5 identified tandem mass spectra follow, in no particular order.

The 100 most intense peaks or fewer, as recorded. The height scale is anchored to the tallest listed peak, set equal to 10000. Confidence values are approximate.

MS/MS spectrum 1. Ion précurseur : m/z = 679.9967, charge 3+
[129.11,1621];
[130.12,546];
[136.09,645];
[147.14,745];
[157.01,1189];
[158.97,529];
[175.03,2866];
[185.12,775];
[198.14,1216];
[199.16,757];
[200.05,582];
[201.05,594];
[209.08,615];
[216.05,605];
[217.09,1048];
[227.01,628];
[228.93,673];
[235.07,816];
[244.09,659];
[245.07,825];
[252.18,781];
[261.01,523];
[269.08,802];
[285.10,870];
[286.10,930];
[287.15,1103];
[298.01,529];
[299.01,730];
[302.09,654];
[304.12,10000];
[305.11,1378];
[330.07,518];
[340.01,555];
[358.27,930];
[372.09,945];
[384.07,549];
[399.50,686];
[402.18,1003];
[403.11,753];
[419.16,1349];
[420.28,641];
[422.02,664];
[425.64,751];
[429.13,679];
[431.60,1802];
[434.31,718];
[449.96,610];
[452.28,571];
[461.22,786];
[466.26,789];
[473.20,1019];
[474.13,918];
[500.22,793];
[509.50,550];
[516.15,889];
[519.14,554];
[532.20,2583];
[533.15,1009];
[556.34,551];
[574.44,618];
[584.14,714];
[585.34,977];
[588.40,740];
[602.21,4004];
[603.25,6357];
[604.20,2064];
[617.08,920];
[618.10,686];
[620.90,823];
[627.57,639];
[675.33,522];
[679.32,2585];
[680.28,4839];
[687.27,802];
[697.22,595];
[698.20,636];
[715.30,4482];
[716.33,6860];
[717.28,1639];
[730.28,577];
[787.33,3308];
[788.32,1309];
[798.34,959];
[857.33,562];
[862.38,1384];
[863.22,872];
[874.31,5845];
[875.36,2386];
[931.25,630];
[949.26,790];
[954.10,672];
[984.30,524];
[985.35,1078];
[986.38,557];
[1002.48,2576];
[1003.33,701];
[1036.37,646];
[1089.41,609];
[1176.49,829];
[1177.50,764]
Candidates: {"KASDAEIM(+15.99)SSQSALALDER": 0.99}
Elemental formula: C82H140N24O34S
Theoretical neutral mass: 2036.9684 Da
Intensity explained: 58%
Cleavages seen: 16 of 18
Observed mass: 2036.968 Da
Order not shown by the fragments: K1-S3
Labelled peaks: 175.03 -> y1 | 304.12 -> y2 | 419.16 -> y3 | 532.20 -> y4 | 603.25 -> y5 | 716.33 -> y6 | 787.33 -> y7 | 874.31 -> y8 | 1002.48 -> y9 | 1089.41 -> y10 | 1176.49 -> y11 | 287.15 -> b3 | 402.18 -> b4 | 473.20 -> b5 | 602.21 -> b6 | 715.30 -> b7 | 358.27 -> b7^2 | 862.38 -> b8 | 431.60 -> b8^2 | 1036.37 -> b10 | 157.01 -> y1-H2O | 286.10 -> y2-H2O | 857.33 -> y8-NH3 | 269.08 -> b3-H2O | 687.27 -> a7 | 585.34 -> y5-H2O or b6-NH3 | 533.15 -> y4 iso1 | 604.20 -> y5 iso1 | 717.28 -> y6 iso1 | 788.32 -> y7 iso1 | 863.22 -> b8 iso1 | 875.36 -> y8 iso1 | 1003.33 -> y9 iso1 | 1177.50 -> y11 iso1

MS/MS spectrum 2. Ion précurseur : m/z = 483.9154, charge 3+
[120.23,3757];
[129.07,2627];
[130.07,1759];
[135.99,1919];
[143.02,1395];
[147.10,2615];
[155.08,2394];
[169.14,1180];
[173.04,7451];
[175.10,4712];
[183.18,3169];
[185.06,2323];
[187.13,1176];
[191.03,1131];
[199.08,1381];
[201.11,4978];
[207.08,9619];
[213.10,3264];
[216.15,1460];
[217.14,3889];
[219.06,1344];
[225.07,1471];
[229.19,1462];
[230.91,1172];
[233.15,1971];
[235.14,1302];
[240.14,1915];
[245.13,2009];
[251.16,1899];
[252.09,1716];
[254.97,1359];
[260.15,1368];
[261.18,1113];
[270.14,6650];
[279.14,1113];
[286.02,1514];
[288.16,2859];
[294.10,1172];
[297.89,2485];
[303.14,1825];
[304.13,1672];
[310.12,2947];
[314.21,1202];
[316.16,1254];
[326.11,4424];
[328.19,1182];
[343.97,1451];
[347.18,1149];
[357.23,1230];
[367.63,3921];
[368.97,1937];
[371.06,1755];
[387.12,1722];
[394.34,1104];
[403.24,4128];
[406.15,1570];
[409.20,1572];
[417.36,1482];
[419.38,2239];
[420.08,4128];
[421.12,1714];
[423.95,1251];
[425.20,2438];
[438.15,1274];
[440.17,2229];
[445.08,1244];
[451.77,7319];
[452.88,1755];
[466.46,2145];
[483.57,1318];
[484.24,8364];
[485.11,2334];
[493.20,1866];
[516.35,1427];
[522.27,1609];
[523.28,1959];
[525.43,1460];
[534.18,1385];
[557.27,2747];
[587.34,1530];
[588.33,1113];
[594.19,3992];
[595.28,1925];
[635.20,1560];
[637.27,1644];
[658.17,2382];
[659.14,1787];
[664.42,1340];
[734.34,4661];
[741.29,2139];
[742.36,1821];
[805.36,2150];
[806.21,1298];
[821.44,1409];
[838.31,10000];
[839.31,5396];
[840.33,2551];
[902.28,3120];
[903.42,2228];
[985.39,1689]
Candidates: {"LSSLFPFAM(+15.99)HQR": 0.99}
Elemental formula: C66H100N18O17S
Theoretical neutral mass: 1448.7235 Da
Intensity explained: 27%
Cleavages seen: 10 of 11
Observed mass: 1448.724 Da
Order not shown by the fragments: L1-S2
Labelled peaks: 175.10 -> y1 | 303.14 -> y2 | 440.17 -> y3 | 587.34 -> y4 | 658.17 -> y5 | 805.36 -> y6 | 403.24 -> y6^2 | 902.28 -> y7 | 451.77 -> y7^2 | 525.43 -> y8^2 | 201.11 -> b2 | 288.16 -> b3 | 183.18 -> b2-H2O | 270.14 -> b3-H2O | 173.04 -> a2 | 260.15 -> a3 | 120.23 -> immonium F | 806.21 -> y6 iso1 | 903.42 -> y7 iso1

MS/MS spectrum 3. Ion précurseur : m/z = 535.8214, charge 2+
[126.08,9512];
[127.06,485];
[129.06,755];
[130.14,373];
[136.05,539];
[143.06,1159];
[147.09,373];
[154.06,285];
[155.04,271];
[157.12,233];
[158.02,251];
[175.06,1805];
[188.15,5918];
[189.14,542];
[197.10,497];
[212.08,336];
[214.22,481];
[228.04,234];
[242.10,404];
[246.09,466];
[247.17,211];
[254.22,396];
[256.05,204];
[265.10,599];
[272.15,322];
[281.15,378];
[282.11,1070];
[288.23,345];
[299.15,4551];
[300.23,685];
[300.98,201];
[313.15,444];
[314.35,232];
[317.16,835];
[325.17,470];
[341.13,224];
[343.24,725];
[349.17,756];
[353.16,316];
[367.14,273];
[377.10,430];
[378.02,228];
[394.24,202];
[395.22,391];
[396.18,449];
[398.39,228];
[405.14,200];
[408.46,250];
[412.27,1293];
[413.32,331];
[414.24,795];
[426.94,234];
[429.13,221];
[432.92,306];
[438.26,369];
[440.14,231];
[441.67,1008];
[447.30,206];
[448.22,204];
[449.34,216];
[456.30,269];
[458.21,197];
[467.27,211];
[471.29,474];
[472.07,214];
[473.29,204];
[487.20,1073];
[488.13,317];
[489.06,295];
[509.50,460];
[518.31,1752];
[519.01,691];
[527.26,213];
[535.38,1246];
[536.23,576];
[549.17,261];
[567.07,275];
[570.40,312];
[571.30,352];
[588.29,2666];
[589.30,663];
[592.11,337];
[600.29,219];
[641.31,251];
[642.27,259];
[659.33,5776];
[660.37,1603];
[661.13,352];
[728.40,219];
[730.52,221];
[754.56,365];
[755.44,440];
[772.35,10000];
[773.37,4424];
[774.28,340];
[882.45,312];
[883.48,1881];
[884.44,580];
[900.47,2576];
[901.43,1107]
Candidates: {"K(+42.01)QLATK(+42.01)AAR": 0.85, "(+42.01)-KQLATK(+42.01)AAR": 0.10}
Too few site-determining ions to place the modification firmly.
Elemental formula: C46H83N15O14
Theoretical neutral mass: 1069.6244 Da
Intensity explained: 53%
Cleavages seen: 8 of 8
Observed mass: 1069.628 Da
Order not shown by the fragments: none
Labelled peaks (best match): 175.06 -> y1 | 246.09 -> y2 | 317.16 -> y3 | 487.20 -> y4 | 588.29 -> y5 | 659.33 -> y6 | 772.35 -> y7 | 900.47 -> y8 | 299.15 -> b2 | 412.27 -> b3 | 158.02 -> y1-NH3 | 571.30 -> y5-NH3 | 641.31 -> y6-H2O | 642.27 -> y6-NH3 | 882.45 -> y8-H2O | 883.48 -> y8-NH3 | 441.67 -> y8-H2O^2 | 281.15 -> b2-H2O | 282.11 -> b2-NH3 | 394.24 -> b3-H2O | 395.22 -> b3-NH3 | 143.06 -> a1 | 413.32 -> b3 iso1 | 488.13 -> y4 iso1 | 589.30 -> y5 iso1 | 660.37 -> y6 iso1 | 773.37 -> y7 iso1 | 884.44 -> y8-NH3 iso1 | 901.43 -> y8 iso1

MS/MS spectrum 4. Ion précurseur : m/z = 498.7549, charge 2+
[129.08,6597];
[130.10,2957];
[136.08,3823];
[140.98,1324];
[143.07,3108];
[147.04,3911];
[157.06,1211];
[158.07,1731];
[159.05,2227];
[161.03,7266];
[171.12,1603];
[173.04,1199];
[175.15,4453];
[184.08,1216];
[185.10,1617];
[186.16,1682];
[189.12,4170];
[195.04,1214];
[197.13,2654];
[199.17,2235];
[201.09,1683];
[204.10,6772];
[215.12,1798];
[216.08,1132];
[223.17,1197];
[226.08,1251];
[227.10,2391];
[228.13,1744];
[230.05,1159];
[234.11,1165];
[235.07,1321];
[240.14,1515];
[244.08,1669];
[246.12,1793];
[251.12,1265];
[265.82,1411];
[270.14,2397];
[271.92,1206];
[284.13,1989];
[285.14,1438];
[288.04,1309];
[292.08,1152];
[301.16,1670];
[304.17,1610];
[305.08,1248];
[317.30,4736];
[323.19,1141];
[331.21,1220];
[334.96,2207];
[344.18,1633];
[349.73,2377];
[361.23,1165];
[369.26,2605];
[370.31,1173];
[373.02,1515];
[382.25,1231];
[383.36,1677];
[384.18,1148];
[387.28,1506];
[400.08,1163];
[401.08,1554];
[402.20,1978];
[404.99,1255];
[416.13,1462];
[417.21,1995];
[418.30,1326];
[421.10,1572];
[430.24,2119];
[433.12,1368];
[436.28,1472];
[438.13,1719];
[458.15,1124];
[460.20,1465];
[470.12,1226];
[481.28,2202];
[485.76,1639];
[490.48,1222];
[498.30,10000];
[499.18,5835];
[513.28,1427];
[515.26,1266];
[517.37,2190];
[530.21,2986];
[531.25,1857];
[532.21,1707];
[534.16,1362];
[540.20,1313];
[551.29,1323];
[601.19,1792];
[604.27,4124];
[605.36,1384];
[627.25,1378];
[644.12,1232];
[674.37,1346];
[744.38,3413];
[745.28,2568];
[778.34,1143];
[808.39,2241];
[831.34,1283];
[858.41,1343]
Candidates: {"TSGM(+15.99)SSLLGK": 0.99}
Elemental formula: C40H73N11O16S
Theoretical neutral mass: 995.4957 Da
Intensity explained: 24%
Cleavages seen: 8 of 9
Observed mass: 995.495 Da
Order not shown by the fragments: T1-S2
Labelled peaks: 147.04 -> y1 | 204.10 -> y2 | 317.30 -> y3 | 430.24 -> y4 | 517.37 -> y5 | 604.27 -> y6 | 808.39 -> y8 | 189.12 -> b2 | 246.12 -> b3 | 129.08 -> y1-H2O | 171.12 -> b2-H2O | 161.03 -> a2 | 605.36 -> y6 iso1

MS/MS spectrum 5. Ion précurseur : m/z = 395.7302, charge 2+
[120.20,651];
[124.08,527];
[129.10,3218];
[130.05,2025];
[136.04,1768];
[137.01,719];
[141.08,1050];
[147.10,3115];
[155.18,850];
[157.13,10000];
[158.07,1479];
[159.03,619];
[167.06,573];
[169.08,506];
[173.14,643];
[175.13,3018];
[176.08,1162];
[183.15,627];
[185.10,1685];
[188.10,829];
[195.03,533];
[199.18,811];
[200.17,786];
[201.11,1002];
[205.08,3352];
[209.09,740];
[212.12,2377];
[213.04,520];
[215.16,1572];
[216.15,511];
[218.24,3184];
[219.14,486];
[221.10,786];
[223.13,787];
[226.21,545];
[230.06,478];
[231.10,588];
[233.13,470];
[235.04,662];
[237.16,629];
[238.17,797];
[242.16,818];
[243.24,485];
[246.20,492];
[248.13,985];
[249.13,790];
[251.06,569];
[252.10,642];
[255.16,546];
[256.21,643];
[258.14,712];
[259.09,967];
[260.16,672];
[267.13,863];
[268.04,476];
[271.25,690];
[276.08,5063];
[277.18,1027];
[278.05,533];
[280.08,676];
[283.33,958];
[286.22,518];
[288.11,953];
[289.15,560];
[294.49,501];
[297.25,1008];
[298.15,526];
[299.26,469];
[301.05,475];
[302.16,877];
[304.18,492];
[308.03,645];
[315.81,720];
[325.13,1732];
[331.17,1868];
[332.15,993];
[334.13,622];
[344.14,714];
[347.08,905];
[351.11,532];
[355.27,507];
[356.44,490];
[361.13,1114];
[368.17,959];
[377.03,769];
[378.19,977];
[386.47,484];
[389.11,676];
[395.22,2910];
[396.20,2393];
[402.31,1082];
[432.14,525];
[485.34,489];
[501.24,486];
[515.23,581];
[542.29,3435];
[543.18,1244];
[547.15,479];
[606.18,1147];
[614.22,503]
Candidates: {"AIGM(+15.99)ALAK": 0.99}
Elemental formula: C34H63N9O10S
Theoretical neutral mass: 789.4419 Da
Intensity explained: 25%
Cleavages seen: 6 of 7
Observed mass: 789.446 Da
Order not shown by the fragments: A1-I2
Labelled peaks: 147.10 -> y1 | 218.24 -> y2 | 331.17 -> y3 | 402.31 -> y4 | 606.18 -> y6 | 185.10 -> b2 | 242.16 -> b3 | 389.11 -> b4 | 129.10 -> y1-H2O | 201.11 -> y2-NH3 | 167.06 -> b2-H2O | 157.13 -> a2

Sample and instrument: Sampled organism(s): Rattus norvegicus. Ventral tegmental area tissue was lysed in RIPA buffer; 100 µg protein was run on SDS-PAGE, each lane cut into 7 slices, in-gel trypsin digested and C18 desalted. NanoLC-ESI-MS/MS in positive mode on an Orbitrap Fusion Lumos; label-free quantification in Progenesis QI. The mass spectrometer used for acquisition was Orbitrap Fusion Lumos. Fragment tolerance: 0.5 m/z.